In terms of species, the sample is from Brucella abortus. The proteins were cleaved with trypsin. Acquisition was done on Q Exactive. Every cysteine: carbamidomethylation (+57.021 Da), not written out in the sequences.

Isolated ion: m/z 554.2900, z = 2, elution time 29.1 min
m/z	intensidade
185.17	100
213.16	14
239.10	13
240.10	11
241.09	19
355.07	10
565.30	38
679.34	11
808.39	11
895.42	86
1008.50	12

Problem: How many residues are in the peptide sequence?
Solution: A total of 10 residues.

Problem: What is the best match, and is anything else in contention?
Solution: VLSENPSAYK
Match probability: 99%
Alternative assignments: none

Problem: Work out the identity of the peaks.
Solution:
a2: 185.17
b2: 213.16
y5: 565.30
y6: 679.34
y7: 808.39
y8: 895.42
y9: 1008.50

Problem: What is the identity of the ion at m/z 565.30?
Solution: The ion y5 gives the peak at m/z 565.30; it corresponds to the last 5 residues (PSAYK), charge 1+.

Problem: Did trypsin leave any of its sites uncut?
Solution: None were missed.

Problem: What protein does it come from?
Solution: Hydantoinase/oxoprolinase family protein (BruAb2_0548, Q578G9), residues 32 to 41.

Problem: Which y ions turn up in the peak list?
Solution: y5, y6, y7, y8 and y9.